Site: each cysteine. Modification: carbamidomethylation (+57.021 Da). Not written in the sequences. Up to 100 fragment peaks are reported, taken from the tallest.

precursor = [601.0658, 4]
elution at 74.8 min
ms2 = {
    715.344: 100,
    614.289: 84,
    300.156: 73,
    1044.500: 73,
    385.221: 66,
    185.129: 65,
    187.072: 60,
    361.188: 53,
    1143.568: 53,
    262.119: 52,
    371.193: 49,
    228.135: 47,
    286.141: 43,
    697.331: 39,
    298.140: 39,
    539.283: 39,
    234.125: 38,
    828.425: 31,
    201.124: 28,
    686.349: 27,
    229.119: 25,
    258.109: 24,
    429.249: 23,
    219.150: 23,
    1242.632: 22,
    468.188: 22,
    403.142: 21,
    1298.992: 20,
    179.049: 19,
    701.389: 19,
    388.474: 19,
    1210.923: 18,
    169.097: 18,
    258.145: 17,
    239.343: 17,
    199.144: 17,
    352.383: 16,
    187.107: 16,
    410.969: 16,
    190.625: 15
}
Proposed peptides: {"AIDAVESVINFVVSEITGGDHTK": "90%"}
Elemental formula: C105H169N27O37; Theoretical neutral mass: 2400.2173 Da; Mass error: +7.0 ppm; Matched intensity: 75%; Backbone bonds with an ion: 10 of 22; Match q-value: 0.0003; From protein: Apolipophorins (Q9U943); Observed mass: 2400.234 Da; Residues whose order the peaks leave open: A1-I2, V5-F11, S14-E15, G18-D20, H21-K23
Matched peaks: int. SV-H2O = 169.097 | b2 = 185.129 | int. DA = 187.072 | int. SV = 187.107 | int. VV = 199.144 | int. ID-CO = 201.124 | int. IN = 228.135 | int. ID = 229.119 | int. NF-CO = 234.125 | int. NF = 262.119 | int. DAV = 286.141 | b3 = 300.156 | int. NFV = 361.188 | b4 = 371.193 | y3 = 385.221 | y6 = 614.289 | y13-H2O(2+) = 686.349 | y7-H2O = 697.331 | y7 = 715.344 | y8 = 828.425 | y10 = 1044.500 | y11 = 1143.568 | y12 = 1242.632

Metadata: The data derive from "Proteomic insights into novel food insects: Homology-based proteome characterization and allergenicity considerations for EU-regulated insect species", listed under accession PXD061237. Six edible insect species were profiled by nanoflow LC-MS/MS to build homology-based protein databases and detect allergens. The design compares species rather than treatments. Conditions of this sample: material: dried whole insect powder. Digestion of the proteins employed trypsin. The instrument in this experiment was Q Exactive HF.